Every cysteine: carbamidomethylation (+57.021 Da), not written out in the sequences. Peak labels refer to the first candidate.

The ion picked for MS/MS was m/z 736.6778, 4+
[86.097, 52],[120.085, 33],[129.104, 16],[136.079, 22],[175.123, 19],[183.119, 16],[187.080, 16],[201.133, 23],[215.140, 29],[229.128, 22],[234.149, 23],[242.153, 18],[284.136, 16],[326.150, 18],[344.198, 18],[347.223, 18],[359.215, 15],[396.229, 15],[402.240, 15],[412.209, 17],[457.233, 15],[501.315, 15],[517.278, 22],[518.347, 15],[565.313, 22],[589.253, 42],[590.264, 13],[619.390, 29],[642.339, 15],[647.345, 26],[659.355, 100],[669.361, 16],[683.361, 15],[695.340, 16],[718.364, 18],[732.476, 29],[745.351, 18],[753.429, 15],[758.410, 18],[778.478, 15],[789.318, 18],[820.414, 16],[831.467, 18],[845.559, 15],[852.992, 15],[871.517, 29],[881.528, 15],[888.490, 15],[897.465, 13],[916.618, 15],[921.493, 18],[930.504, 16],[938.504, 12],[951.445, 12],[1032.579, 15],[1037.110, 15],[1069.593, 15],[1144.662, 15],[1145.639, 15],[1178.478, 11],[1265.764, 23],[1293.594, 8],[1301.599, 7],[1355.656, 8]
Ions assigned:
  175.123 y1
  659.355 y6
  758.410 y7
  871.517 y8
  1265.764 y12
  852.992 y15²⁺
  881.528 y16²⁺
  1069.593 b9
  888.490 b15²⁺
  1037.110 b18²⁺
  457.233 y4-NH3
  229.128 y4-NH3²⁺
  344.198 PVF internal
  86.097 Imm-L/I
  136.079 Imm-Y
Suggested sequence: KYGPVFTIYLGPWRPVVVLVGQEAVR, probability 60%; anything else, probability 40%
Neutral mass: 2942.682 Da

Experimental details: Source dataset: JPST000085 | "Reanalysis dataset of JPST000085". Species of origin: Homo sapiens. Sample details: strain: 585A1 induced pluripotent stem cell line; material: cells. Protease for the digest: trypsin. These spectra were measured on TripleTOF 5600.